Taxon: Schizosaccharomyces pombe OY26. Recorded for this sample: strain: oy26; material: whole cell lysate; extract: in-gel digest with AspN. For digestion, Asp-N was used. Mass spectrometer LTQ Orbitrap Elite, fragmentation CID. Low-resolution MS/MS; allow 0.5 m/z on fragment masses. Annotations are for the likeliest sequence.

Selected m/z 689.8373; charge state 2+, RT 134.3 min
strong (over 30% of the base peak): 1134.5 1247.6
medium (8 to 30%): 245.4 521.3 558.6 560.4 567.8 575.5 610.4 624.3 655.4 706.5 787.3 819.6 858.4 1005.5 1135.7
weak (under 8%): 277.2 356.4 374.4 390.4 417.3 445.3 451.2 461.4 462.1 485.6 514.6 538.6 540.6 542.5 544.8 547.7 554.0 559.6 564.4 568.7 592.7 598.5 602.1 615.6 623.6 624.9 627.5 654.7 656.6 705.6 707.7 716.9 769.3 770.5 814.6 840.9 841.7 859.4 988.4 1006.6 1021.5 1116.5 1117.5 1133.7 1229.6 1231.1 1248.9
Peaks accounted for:
  1134.5 b11
  1247.6 b12
  1005.5 b10
  858.4 b9
  1135.7 b11+i
  655.4 b7-18
  787.3 b8
  706.5 y6
  245.4 y2
  560.4 b6
  521.3 y4
  819.6 y7
  374.4 y3
  1006.6 b10+i
  1117.5 b11-17
  988.4 b10-17
  859.4 b9+i
  1116.5 b11-18
  1229.6 b12-18
  769.3 b8-18
  656.6 b7-18+i
  707.7 y6+i
Shortlist:
1. DGC[Carbamidomethyl]GGLLNAFELI [confident, 99%]
Elemental formula: C60H95N15O20S; Intensity explained: 60%; Cleavages seen: 7 of 12; Protein match: Probable methionine--tRNA ligase, cytoplasmic (rar1, Q9UUF2); Position in protein: 377-389; Organism: Schizosaccharomyces pombe; Precursor neutral mass: 1377.660 Da; Residues whose order the peaks leave open: D1-L6